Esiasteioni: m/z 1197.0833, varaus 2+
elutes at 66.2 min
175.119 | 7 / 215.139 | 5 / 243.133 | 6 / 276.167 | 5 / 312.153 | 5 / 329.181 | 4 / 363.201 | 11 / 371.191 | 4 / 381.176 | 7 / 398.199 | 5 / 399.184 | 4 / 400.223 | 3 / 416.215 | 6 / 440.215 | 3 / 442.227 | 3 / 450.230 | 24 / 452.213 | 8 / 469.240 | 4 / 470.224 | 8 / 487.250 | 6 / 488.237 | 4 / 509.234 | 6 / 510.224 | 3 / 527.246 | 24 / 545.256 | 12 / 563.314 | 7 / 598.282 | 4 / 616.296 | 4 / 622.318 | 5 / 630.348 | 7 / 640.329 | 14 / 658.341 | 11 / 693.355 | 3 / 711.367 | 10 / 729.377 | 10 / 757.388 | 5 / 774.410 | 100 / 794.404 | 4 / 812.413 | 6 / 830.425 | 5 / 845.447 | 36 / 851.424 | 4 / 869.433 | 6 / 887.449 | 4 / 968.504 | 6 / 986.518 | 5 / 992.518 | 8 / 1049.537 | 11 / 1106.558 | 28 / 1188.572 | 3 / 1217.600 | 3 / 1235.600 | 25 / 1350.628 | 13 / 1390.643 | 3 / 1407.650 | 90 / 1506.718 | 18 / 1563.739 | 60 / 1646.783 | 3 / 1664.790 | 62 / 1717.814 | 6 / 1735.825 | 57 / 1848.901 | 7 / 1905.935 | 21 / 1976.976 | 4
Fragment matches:
- y1, 175.119
- y2, 276.167
- y3, 363.201
- y4, 450.230
- y5, 563.314
- y7, 774.410
- y8, 845.447
- y9, 992.518
- y10, 1049.537
- y11, 1106.558
- y12, 1235.600
- y13, 1350.628
- y14, 1407.650
- y15, 1506.718
- y16, 1563.739
- y17, 1664.790
- y18, 1735.825
- y19, 1848.901
- y20, 1905.935
- y21, 1976.976
- b2, 243.133
- b5, 488.237
- b6, 545.256
- b7, 658.341
- b8, 729.377
- b9, 830.425
- b10, 887.449
- b11, 986.518
- y7-NH3, 757.388
- y12-H2O, 1217.600
- y17-H2O, 1646.783
- y18-H2O, 1717.814
- b3-H2O, 312.153
- b4-H2O, 399.184
- b5-H2O, 470.224
- b6-H2O, 527.246
- b7-H2O, 640.329
- b8-H2O, 711.367
- b9-H2O, 812.413
- b10-H2O, 869.433
- b11-H2O, 968.504
- a2, 215.139
- a7, 630.348
- p-NH3 2+, 1188.572
- SAGL internal, 329.181
Possible identities:
  ELSSAGLATGVGDEGGFAPNLSSTR	0.99
Calculated monoisotopic mass: 2392.1506 Da; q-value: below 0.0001; Protein: Enolase (eno, A1B9D2); Protein positions: 192-216; Neutral mass: 2392.152 Da; Order taken from the database: E1-L2, P19-N20

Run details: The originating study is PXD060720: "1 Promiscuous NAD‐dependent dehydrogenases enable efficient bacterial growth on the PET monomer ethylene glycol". The sample was prepared from Paracoccus denitrificans SD1. Experimental condition: material: cells. The protein sample was treated with trypsin for digestion. Acquisition details: instrument Orbitrap Exploris 480, fragmentation HCD.